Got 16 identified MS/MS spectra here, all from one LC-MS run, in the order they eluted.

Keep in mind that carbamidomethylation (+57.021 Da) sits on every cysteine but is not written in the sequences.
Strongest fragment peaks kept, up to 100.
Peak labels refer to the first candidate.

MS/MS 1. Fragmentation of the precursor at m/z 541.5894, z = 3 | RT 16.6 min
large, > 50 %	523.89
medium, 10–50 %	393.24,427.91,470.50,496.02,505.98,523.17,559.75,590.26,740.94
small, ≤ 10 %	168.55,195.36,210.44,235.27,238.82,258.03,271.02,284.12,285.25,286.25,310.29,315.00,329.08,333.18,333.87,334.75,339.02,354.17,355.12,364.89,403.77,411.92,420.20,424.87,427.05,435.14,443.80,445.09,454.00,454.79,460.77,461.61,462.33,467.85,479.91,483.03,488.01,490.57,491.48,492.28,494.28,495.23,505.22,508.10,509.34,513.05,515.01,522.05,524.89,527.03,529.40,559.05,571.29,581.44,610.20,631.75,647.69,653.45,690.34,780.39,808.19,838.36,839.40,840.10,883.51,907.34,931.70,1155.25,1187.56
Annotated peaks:
333.18 → y3 +GTR
470.50 → y4 +H
571.29 → y5 +T
393.24 → y7++ +LT
590.26 → y11++
740.94 → y14++ +DAD
329.08 → b4
838.36 → b9
839.40 → b9 isotope
Best candidate: AADADAHADLTTHGTR (prob. 0.99)

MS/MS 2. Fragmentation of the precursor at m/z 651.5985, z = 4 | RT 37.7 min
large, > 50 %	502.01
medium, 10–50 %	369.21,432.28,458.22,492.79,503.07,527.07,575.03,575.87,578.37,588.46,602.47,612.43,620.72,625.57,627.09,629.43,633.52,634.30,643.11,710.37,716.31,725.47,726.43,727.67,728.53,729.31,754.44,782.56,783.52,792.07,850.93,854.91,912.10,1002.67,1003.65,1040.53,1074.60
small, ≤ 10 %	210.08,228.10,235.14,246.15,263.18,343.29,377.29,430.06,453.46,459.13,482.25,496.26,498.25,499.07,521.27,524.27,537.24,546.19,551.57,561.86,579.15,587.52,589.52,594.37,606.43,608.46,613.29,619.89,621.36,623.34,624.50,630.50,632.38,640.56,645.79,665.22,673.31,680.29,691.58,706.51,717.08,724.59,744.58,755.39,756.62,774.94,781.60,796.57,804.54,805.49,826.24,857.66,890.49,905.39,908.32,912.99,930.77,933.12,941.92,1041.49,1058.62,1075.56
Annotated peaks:
432.28 → y4
727.67 → y14++
716.31 → y22+++
343.29 → b3 +TKI
458.22 → b4 +D
612.43 → b6 +PG
725.47 → b7 +I
782.56 → b8 +G
502.01 → b16+++
908.32 → b19++ +PSK
594.37 → b6-H2O
575.87 → b12++ or y17+++
459.13 → b4 isotope
613.29 → b6 isotope
726.43 → b7 isotope
783.52 → b8 isotope
Best candidate: TKIDPGIGPDGVGGHTPSKLEDTLAK (prob. 0.99)

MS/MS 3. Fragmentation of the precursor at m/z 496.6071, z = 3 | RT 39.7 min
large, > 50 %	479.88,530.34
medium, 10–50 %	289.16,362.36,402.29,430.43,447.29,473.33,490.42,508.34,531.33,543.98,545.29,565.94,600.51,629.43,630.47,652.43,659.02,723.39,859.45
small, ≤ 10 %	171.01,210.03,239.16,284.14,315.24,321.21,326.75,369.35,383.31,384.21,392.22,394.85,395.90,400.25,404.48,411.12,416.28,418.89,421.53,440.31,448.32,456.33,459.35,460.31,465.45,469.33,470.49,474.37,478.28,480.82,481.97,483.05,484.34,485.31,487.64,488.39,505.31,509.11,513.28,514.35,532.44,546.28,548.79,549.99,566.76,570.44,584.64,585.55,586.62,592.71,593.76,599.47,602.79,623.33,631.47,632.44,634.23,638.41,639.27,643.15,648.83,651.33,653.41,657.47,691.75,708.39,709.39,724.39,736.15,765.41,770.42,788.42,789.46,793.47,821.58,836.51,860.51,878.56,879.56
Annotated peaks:
289.16 → y2 +NR
402.29 → y3 +L
473.33 → y4 +A
530.34 → y5 +G
629.43 → y6 +V
788.42 → b7
859.45 → b8 +A
430.43 → b8++
479.88 → b9++ +V
508.34 → b10++ +G
543.98 → b11++ +A
600.51 → b12++ +L
474.37 → y4 isotope
531.33 → y5 isotope
789.46 → b7 isotope
860.51 → b8 isotope
Best candidate: RQFGVEAAVGALNR (prob. 0.99)

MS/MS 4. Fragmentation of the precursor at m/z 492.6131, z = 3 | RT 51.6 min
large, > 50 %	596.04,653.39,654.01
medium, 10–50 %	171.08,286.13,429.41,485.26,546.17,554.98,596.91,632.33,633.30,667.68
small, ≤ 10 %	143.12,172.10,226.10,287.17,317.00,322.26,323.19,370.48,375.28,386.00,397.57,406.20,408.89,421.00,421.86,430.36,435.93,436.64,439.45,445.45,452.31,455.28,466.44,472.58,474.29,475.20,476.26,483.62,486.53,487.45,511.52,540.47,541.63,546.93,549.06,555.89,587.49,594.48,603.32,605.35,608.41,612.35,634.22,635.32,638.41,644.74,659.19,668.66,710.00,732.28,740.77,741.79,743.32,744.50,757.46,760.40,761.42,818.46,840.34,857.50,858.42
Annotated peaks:
596.04 → y11++
653.39 → y12++ +D
171.08 → b2 +GL
286.13 → b3 +D
370.48 → b7++
143.12 → a2
486.53 → p-H2O+++
Best candidate: GLDPENLVVVVGHK (prob. 0.90)

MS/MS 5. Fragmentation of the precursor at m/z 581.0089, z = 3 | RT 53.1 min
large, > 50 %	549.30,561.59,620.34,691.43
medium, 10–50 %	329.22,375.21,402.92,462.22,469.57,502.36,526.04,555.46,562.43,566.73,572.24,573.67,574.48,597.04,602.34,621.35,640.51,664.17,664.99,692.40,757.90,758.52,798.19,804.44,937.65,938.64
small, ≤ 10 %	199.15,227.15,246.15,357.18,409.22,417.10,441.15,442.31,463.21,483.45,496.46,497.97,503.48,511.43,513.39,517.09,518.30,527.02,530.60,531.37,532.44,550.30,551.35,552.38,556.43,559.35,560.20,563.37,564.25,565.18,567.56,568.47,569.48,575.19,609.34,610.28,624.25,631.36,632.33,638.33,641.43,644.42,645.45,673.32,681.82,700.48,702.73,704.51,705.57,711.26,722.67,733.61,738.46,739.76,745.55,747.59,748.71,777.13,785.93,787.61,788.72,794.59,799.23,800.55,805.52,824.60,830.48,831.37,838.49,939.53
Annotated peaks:
246.15 → y2 +VK
375.21 → y3 +E
462.22 → y4 +S
549.30 → y5 +S
620.34 → y6 +A
691.43 → y7 +A
804.44 → y8 +L
402.92 → y8++
757.90 → y15++
227.15 → b2 +LI
555.46 → b5 +SLK
838.49 → b8 +PDA
937.65 → b9 +V
469.57 → b9++
526.04 → b10++ +L
561.59 → b11++ +A
597.04 → b12++ +A
640.51 → b13++ +S
798.19 → b16++ +SEV
357.18 → y3-H2O
602.34 → y6-H2O
673.32 → y7-H2O
552.38 → b11-H2O++
199.15 → a2
463.21 → y4 isotope
550.30 → y5 isotope
556.43 → b5 isotope
621.35 → y6 isotope
692.40 → y7 isotope
805.52 → y8 isotope
938.64 → b9 isotope
Best candidate: LISLKPDAVLAASSEVK (prob. 0.99)

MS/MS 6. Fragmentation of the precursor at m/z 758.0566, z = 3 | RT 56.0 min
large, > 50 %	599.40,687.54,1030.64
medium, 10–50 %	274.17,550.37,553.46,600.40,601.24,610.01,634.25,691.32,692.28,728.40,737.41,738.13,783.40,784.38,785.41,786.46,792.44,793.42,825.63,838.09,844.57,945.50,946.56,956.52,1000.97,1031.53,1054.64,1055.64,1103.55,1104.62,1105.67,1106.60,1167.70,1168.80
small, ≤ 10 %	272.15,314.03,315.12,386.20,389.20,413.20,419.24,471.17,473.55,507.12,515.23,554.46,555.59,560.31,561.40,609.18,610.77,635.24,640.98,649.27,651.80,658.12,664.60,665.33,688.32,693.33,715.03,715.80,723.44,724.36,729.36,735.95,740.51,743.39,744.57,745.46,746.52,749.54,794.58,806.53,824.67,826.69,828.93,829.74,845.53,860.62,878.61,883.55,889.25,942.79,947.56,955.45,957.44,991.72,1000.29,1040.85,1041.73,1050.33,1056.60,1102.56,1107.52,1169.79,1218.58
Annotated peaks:
274.17 → y2 +VR
389.20 → y3 +D
599.40 → y5 +PL
728.40 → y6 +E
785.41 → y7 +G
945.50 → y8 +C
553.46 → y9++ +C
1218.58 → y10 +I
610.01 → y10++
715.03 → y12++ +PI
743.39 → b7
844.57 → b8 +T
1054.64 → b10 +PI
1167.70 → b11 +I
744.57 → b13++ +CC
1000.29 → b18++
600.40 → y5 isotope
786.46 → y7 isotope
845.53 → b8 isotope
1055.64 → b10 isotope
Best candidate: KIIEAGMTPIICCGEPLDVR (prob. 0.99)

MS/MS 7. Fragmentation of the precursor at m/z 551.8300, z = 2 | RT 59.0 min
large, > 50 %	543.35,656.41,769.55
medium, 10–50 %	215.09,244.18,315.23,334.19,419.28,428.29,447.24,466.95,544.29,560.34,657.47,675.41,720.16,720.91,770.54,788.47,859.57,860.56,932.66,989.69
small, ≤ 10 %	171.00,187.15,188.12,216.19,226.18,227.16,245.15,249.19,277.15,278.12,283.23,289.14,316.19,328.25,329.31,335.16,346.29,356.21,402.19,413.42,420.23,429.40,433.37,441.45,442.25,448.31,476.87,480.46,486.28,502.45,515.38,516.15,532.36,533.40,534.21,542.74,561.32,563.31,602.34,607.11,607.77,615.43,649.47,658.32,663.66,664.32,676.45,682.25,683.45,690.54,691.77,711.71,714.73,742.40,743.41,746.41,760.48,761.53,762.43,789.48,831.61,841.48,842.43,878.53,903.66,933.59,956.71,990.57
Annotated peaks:
244.18 → y2 +PK
315.23 → y3 +A
428.29 → y4 +I
543.35 → y5 +D
656.41 → y6 +L
769.55 → y7 +L
932.66 → y8 +Y
466.95 → y8++
989.69 → y9 +G
171.00 → b2 +LG
334.19 → b3 +Y
447.24 → b4 +L
560.34 → b5 +L
675.41 → b6 +D
788.47 → b7 +I
859.57 → b8 +A
956.71 → b9 +P
226.18 → y2-H2O
841.48 → b8-H2O
419.28 → a4
532.36 → a5
448.31 → b4 isotope
544.29 → y5 isotope
561.32 → b5 isotope
657.47 → y6 isotope
676.45 → b6 isotope
770.54 → y7 isotope
789.48 → b7 isotope
842.43 → b8-H2O isotope
860.56 → b8 isotope
933.59 → y8 isotope
990.57 → y9 isotope
Best candidate: LGYLLDIAPK (prob. 0.99)

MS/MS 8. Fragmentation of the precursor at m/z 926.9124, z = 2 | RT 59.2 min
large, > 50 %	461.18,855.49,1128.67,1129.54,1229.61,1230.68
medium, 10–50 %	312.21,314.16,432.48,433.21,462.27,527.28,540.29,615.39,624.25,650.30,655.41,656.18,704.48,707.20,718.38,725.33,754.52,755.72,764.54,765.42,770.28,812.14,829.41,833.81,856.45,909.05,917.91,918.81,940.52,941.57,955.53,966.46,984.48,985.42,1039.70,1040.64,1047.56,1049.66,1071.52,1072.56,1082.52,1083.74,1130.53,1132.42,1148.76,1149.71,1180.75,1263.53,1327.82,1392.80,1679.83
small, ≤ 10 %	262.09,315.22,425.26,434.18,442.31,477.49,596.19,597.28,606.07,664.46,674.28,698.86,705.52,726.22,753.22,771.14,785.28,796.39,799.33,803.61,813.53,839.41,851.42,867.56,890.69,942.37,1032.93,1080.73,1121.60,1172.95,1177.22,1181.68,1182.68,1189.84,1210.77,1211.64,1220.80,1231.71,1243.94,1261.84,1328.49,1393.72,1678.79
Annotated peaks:
312.21 → y2 +HR
425.26 → y3 +L
540.29 → y4 +D
655.41 → y5 +D
754.52 → y6 +V
855.49 → y7 +T
984.48 → y8 +E
1071.52 → y9 +S
1128.67 → y10 +G
1229.61 → y11 +T
615.39 → y11++
1392.80 → y12 +Y
314.16 → b3 +[Gln->pyro-Glu]-QAM
461.18 → b4 +F
624.25 → b5 +Y
725.33 → b6 +T
1678.79 → b15
966.46 → y8-H2O
851.42 → b8-H2O
1082.52 → b10-NH3
433.21 → a4
596.19 → a5
917.91 → p-H2O++
462.27 → b4 isotope
726.22 → b6 isotope
856.45 → y7 isotope
1129.54 → y10 isotope
1230.68 → y11 isotope
1393.72 → y12 isotope
Best candidate: [Gln->pyro-Glu]-QAMFYTGSETVDDLHR (prob. 0.99)

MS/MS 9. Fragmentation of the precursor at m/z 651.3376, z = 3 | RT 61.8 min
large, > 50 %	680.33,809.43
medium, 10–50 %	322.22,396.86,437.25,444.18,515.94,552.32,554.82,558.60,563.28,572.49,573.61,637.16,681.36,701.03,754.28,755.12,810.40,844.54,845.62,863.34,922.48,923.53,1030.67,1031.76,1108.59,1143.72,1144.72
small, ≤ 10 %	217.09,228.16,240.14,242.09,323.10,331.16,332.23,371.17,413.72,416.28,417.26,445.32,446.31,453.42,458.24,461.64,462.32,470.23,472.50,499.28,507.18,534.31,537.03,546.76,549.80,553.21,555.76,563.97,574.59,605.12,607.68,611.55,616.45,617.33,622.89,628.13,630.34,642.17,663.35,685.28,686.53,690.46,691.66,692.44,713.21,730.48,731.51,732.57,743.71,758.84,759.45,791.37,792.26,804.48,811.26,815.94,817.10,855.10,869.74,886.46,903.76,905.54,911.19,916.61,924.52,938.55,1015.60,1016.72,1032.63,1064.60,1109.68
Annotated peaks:
322.22 → y2 +FR
437.25 → y3 +D
552.32 → y4 +D
680.33 → y5 +Q
809.43 → y6 +E
922.48 → y7 +I
1108.59 → y8 +W
554.82 → y8++
690.46 → y11++ +GTL
863.34 → y14++ +PFT
228.16 → b2 +KV
472.50 → b4 +PF
630.34 → b6 +TG
731.51 → b7 +T
844.54 → b8 +L
1030.67 → b9 +W
515.94 → b9++
1143.72 → b10 +I
572.49 → b10++
637.16 → b11++ +E
701.03 → b12++ +Q
758.84 → b13++ +D
815.94 → b14++ +D
534.31 → y4-H2O
663.35 → y5-NH3
791.37 → y6-H2O
628.13 → b11-H2O++
553.21 → y4 isotope
681.36 → y5 isotope
732.57 → b7 isotope
792.26 → y6-H2O isotope
810.40 → y6 isotope
845.62 → b8 isotope
1031.76 → b9 isotope
1109.68 → y8 isotope
Best candidate: KVPFTGTLWIEQDDFR (prob. 0.99)

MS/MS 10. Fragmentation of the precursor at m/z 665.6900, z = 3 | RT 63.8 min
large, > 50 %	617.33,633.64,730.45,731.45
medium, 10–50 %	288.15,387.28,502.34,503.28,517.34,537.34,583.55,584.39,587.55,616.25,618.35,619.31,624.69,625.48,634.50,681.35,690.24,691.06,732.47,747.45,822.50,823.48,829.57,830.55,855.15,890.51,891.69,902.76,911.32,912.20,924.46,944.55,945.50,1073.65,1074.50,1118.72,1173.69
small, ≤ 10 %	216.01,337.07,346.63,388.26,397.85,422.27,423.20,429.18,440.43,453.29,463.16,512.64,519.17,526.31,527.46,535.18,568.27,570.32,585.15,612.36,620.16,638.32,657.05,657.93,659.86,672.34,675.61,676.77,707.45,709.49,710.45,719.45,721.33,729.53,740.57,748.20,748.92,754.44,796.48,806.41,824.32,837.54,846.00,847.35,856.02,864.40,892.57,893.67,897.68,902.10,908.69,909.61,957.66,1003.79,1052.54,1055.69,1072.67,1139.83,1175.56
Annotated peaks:
288.15 → y2 +IR
387.28 → y3 +V
502.34 → y4 +D
617.33 → y5 +D
730.45 → y6 +L
829.57 → y7 +V
944.55 → y8 +D
1072.67 → y9 +Q
1173.69 → y10 +T
587.55 → y10++
537.34 → b6
638.32 → b7 +T
709.49 → b8 +A
822.50 → b9 +I
526.31 → b11++ +TQ
633.64 → b13++ +DV
690.24 → b14++ +L
747.45 → b15++ +D
911.32 → b18++ +DVI
517.34 → b11-H2O++
503.28 → y4 isotope
618.35 → y5 isotope
823.48 → b9 isotope
830.55 → y7 isotope
Best candidate: GHIGTATAITQDVLDDVIR (prob. 0.99)

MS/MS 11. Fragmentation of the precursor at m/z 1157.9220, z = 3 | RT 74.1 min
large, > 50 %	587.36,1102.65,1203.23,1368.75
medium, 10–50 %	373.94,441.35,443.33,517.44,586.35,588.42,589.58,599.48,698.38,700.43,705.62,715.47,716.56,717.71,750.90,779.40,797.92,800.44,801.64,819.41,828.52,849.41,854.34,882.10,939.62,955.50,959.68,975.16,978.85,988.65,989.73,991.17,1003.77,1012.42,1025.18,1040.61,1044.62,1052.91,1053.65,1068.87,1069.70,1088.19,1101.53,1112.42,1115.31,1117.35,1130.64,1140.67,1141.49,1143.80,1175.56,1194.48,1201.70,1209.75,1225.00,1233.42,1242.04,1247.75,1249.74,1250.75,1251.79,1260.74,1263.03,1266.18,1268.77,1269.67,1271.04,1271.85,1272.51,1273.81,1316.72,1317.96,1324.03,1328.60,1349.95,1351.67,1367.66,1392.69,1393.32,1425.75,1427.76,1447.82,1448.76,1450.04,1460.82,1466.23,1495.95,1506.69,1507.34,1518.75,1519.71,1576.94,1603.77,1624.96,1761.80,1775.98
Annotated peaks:
587.36 → y5
715.47 → y6 +K
828.52 → y7 +L
959.68 → y8 +M
1130.64 → y10 +GN
1201.70 → y11 +A
1316.72 → y12 +D
1447.82 → y13 +M
1518.75 → y14 +A
1761.80 → y17 +GEG
1102.65 → y23++
1271.04 → y26++ +HTV
1450.04 → y29++ +DEL
1268.77 → b11
1367.66 → b12 +V
1495.95 → b14 +GA
443.33 → b4-H2O
800.44 → b7-H2O
1250.75 → b11-H2O
588.42 → y5 isotope
1251.79 → b11-H2O isotope
1269.67 → b11 isotope
1448.76 → y13 isotope
1519.71 → y14 isotope
Best candidate: VITFIDELHTVVGAGASGEGAMDAGNMLKPMLAR (prob. 0.99)

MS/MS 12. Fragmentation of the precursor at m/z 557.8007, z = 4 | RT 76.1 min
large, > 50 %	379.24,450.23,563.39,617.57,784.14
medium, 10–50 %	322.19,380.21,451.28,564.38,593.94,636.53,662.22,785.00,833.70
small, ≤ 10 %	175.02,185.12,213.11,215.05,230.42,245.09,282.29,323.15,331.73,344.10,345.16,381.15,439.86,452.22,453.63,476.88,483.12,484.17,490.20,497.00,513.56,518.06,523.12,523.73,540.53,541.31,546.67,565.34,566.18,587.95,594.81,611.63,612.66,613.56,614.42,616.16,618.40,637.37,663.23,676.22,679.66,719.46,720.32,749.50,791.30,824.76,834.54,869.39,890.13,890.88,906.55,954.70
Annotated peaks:
322.19 → y2 +FR
379.24 → y3 +G
450.23 → y4 +A
563.39 → y5 +L
282.29 → y5++
906.55 → y8 +DEV
612.66 → b11++
719.46 → b13++ +VD
784.14 → b14++ +E
833.70 → b15++ +V
890.13 → b16++ +L
593.94 → b16+++
617.57 → b17+++ +A
636.53 → b18+++ +G
662.22 → b12++ or y6
380.21 → y3 isotope
451.28 → y4 isotope
564.38 → y5 isotope
Best candidate: KLTAEHDAIMIVDEVLAGFR (prob. 0.99)

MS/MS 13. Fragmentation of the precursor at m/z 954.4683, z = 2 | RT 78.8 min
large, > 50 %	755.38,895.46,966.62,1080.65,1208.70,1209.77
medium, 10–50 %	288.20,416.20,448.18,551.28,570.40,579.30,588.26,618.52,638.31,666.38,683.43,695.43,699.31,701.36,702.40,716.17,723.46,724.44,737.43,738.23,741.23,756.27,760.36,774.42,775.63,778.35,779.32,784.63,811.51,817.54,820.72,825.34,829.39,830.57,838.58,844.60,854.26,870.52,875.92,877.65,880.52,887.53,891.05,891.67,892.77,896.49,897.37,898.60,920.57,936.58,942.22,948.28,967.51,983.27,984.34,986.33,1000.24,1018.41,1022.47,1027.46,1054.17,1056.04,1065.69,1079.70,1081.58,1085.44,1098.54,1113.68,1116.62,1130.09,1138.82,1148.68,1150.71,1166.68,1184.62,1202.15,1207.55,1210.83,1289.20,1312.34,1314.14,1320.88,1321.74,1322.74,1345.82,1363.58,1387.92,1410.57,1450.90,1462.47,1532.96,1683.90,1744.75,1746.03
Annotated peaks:
618.52 → y6
778.35 → y7 +C
891.67 → y8 +I
1022.47 → y9 +M
1079.70 → y10 +G
1150.71 → y11 +A
1207.55 → y12 +G
1320.88 → y13 +I
588.26 → b5
701.36 → b6 +I
829.39 → b8 +GA
570.40 → b5-H2O
683.43 → b6-H2O
811.51 → b8-H2O
1321.74 → y13 isotope
Best candidate: EEISEIGAGMICAVMGLK (prob. 0.90)

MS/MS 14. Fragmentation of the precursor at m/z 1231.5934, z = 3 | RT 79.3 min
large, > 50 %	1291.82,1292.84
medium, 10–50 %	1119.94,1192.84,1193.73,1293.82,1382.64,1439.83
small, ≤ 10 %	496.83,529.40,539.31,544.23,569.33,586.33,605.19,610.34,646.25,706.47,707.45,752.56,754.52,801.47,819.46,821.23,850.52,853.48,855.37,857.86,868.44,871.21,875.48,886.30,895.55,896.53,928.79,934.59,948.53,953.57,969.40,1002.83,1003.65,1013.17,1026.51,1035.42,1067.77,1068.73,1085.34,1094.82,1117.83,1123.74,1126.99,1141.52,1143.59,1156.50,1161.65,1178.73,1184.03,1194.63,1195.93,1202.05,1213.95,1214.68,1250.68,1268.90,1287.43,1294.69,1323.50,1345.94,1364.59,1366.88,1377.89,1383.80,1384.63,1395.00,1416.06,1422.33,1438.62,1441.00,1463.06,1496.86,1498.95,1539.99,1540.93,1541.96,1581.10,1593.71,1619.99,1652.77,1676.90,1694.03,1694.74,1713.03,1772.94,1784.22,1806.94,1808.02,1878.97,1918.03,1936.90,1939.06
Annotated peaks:
1123.74 → y10
1291.82 → y12 +PA
1539.99 → y14 +TF
706.47 → b7
819.46 → b8 +L
1382.64 → b13
1806.94 → b17
801.47 → b8-H2O
1364.59 → b13-H2O
1192.84 → b22-H2O++
707.45 → b7 isotope
1292.84 → y12 isotope
1808.02 → b17 isotope
Best candidate: DTTTGETLCDSSNPITLESMTFPAPVIEQAIEPK (prob. 0.90)

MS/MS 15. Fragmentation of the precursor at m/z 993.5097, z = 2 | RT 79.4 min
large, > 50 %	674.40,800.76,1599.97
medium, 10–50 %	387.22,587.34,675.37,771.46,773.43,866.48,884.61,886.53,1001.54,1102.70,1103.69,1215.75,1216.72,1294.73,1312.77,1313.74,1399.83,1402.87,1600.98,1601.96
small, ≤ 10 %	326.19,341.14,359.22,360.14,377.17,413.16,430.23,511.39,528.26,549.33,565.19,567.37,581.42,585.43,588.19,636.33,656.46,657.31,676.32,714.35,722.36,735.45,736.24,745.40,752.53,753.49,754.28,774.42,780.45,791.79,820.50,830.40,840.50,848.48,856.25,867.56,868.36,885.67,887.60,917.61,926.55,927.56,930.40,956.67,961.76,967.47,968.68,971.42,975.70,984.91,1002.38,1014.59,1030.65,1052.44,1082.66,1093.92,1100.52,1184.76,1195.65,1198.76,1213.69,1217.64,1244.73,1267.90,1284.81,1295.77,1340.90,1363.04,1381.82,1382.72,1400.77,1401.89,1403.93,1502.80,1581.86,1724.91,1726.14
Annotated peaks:
377.17 → y3 +DDK
587.34 → y5 +PL
674.40 → y6 +S
773.43 → y7 +V
886.53 → y8 +L
1001.54 → y9 +D
1102.70 → y10 +T
1215.75 → y11 +L
1401.89 → y12 +W
1502.80 → y13 +T
1599.97 → y14 +P
800.76 → y14++
387.22 → b4
585.43 → b6 +PT
771.46 → b7 +W
884.61 → b8 +L
1100.52 → b10 +TD
1213.69 → b11 +L
1312.77 → b12 +V
1399.83 → b13 +S
1724.91 → b16 +PLD
656.46 → y6-H2O
1198.76 → y11-NH3
567.37 → b6-H2O
753.49 → b7-H2O
866.48 → b8-H2O
1082.66 → b10-H2O
1195.65 → b11-H2O
1294.73 → b12-H2O
1381.82 → b13-H2O
1284.81 → a12
588.19 → y5 isotope
675.37 → y6 isotope
867.56 → b8-H2O isotope
887.60 → y8 isotope
1002.38 → y9 isotope
1103.69 → y10 isotope
1216.72 → y11 isotope
1295.77 → b12-H2O isotope
1313.74 → b12 isotope
1400.77 → b13 isotope
1600.98 → y14 isotope
Best candidate: ESGLPTWLTDLVSPLDDK (prob. 0.99)

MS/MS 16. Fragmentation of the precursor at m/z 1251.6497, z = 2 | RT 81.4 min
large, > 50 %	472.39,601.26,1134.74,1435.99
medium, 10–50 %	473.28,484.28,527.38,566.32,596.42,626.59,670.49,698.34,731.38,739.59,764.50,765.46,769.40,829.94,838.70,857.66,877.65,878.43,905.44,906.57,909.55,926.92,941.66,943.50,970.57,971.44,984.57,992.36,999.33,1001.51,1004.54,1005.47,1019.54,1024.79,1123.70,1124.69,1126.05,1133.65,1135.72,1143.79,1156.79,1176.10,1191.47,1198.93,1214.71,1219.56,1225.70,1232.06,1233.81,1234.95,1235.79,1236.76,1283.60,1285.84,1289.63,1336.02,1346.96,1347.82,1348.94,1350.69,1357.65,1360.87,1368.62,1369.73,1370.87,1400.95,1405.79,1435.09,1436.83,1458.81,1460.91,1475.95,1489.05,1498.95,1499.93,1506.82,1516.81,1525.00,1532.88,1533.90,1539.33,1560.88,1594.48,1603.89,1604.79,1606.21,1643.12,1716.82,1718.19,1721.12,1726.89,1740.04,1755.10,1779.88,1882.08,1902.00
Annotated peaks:
472.39 → y4
601.26 → y5 +E
764.50 → y6 +Y
877.65 → y7 +I
1134.74 → y9 +EQ
1233.81 → y10 +V
1346.96 → y11 +L
1532.88 → y12 +W
1603.89 → y13 +A
970.57 → b10
1156.79 → b11 +W
1368.62 → b13 +LV
1902.00 → b17
698.34 → b7-NH3
769.40 → b8-NH3
1721.12 → b16-H2O
473.28 → y4 isotope
1135.72 → y9 isotope
1234.95 → y10 isotope
1369.73 → b13 isotope
1533.90 → y12 isotope
1604.79 → y13 isotope
Best candidate: ALTGDEQAIAWLVEQIYEPLSR (prob. 0.99)

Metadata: Origin (species): Cutibacterium granulosum DSM 20700. Cleavage enzyme: trypsin. Fragmentation: CID; instrument: Orbitrap Fusion Lumos. Expect fragment mass errors of up to 0.5 m/z.